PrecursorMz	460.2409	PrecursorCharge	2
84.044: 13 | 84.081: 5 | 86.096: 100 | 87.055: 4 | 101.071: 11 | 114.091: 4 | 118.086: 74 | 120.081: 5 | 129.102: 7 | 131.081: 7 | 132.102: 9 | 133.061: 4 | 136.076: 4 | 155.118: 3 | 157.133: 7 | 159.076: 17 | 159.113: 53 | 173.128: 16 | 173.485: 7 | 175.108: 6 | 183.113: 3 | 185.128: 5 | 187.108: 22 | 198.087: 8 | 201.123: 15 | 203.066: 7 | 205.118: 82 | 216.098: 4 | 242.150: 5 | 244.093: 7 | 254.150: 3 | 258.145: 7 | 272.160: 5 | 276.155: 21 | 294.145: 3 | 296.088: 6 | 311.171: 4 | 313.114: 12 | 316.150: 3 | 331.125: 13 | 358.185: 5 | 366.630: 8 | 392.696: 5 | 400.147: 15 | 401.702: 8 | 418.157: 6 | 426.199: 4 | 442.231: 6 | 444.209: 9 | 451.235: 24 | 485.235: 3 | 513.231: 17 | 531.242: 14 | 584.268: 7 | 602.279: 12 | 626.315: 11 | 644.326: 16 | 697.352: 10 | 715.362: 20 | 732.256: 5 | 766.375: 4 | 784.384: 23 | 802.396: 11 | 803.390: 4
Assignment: LSDQSLASV [50%]; ISDQSIASV [50%]
Measured neutral mass: 918.467 Da
Peaks accounted for, taking the likeliest candidate: 118.086 -> y1, 205.118 -> y2, 276.155 -> y3, 201.123 -> b2, 316.150 -> b3, 444.209 -> b4, 531.242 -> b5, 644.326 -> b6, 715.362 -> b7, 802.396 -> b8, 187.108 -> y2-18, 258.145 -> y3-18, 183.113 -> b2-18, 426.199 -> b4-18, 513.231 -> b5-18, 626.315 -> b6-18, 697.352 -> b7-18, 784.384 -> b8-18, 173.128 -> a2, 451.235 -> p-18^2, 131.081 -> int. AS-28, 157.133 -> int. LA-28, 159.076 -> int. AS, 185.128 -> int. LA, 198.087 -> int. QS-18, 203.066 -> int. SD, 216.098 -> int. QS, 244.093 -> int. DQ, 254.150 -> int. SLA-18, 272.160 -> int. SLA, 313.114 -> int. SDQ-18, 331.125 -> int. SDQ, 418.157 -> int. SDQS, 84.044 -> imm(Q-17), 86.096 -> imm(L/I), 101.071 -> imm(Q)

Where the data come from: The sample was taken from Homo sapiens. Peptides analyzed as is, no protease digest. Note that the data were acquired on Orbitrap Fusion with HCD fragmentation.